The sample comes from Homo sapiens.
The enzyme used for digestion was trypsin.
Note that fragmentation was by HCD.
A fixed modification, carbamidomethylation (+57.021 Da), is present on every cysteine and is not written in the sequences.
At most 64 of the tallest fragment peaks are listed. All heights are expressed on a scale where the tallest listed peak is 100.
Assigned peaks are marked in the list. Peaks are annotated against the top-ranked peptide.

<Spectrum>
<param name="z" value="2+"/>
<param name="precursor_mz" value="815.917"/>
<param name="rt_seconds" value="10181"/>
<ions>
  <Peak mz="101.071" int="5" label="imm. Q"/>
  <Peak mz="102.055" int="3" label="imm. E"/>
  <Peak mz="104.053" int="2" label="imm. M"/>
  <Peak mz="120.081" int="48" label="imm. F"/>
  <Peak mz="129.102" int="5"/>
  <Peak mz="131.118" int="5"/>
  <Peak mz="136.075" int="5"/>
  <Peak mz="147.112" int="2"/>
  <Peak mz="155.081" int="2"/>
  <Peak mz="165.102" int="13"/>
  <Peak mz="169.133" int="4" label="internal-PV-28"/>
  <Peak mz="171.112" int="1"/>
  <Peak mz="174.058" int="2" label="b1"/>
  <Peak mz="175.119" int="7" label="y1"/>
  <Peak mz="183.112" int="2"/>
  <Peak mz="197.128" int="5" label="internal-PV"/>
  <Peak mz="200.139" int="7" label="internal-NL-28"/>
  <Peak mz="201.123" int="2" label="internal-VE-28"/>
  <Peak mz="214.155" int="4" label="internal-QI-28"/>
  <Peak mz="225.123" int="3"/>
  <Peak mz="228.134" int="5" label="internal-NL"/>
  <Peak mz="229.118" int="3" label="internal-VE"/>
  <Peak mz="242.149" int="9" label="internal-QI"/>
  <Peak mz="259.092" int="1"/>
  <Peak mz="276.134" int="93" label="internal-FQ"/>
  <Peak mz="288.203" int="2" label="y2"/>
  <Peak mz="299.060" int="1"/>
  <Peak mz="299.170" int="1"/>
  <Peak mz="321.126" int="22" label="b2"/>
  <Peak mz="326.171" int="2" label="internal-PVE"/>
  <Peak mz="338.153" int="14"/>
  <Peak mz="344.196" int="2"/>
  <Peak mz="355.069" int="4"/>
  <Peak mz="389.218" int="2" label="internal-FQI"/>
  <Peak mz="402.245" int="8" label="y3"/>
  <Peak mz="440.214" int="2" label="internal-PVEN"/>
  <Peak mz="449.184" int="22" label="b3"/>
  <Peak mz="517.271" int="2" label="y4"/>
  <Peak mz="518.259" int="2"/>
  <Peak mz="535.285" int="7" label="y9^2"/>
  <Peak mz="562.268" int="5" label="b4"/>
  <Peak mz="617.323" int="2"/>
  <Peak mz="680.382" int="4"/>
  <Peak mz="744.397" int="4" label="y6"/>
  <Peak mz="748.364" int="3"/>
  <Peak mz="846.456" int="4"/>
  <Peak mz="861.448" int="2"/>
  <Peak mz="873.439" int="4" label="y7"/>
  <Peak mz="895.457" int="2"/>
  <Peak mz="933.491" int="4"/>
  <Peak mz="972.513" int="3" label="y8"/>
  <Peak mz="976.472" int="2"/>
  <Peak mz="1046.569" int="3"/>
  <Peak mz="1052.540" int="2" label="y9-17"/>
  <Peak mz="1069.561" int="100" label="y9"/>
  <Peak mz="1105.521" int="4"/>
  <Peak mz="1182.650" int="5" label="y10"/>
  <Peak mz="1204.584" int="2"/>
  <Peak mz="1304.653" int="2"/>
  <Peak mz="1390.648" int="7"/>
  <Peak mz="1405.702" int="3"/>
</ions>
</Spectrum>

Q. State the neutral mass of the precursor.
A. 1629.819 Da, found by subtracting 1.00728 from the m/z and multiplying the difference by 2.

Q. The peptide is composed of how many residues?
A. Its length is 13 residues.

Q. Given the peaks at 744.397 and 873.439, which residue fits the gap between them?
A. gap=129.042; residue=glutamate (E); residue mass=129.043

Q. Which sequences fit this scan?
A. [Acetyl]-MFQIPVENLDNIR 99%